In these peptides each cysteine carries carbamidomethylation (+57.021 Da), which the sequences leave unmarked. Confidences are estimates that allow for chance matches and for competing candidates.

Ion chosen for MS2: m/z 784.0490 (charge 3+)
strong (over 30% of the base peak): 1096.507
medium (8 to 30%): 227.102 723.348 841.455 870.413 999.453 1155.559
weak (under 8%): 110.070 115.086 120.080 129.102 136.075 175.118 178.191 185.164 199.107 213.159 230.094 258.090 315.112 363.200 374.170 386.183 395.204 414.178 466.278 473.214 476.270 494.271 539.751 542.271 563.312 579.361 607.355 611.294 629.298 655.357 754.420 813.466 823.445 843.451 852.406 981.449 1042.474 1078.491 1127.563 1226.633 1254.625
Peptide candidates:
1) VLGSHLFSPCGVPEFCSISTR (confidence 99%)
Chemical formula: C103H160N28O31S2 | Precursor error: +0.3 ppm | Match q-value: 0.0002 | Measured neutral mass: 2349.125 Da | Order not fixed by the main ion series: V1-L2, G3-H5, P9-G11, S17-I18, S19-T20
Peak assignments:
110.070: immonium H
120.080: immonium F
175.118: y1
185.164: a2
199.107: int(PE-CO)
213.159: b2
227.102: int(PE)
230.094: int(PC-CO)
258.090: int(PC)
315.112: int(PCG)
363.200: y3
374.170: int(PEF)
395.204: int(LGSH)
414.178: int(PCGV)
466.278: a5
494.271: b5
539.751: y9-H2O²⁺
563.312: y5
579.361: a6
607.355: b6
723.348: y6
754.420: b7
823.445: b8-H2O
841.455: b8
852.406: y7-H2O
870.413: y7
981.449: y8-H2O
999.453: y8
1078.491: y9-H2O
1096.507: y9
1127.563: a11
1155.559: b11
1226.633: a12
1254.625: b12

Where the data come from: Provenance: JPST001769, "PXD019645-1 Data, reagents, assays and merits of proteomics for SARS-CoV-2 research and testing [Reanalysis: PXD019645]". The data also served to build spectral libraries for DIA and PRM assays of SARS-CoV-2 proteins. Protease for the digest: trypsin. The mass spectrometer used for acquisition was Orbitrap Fusion Lumos.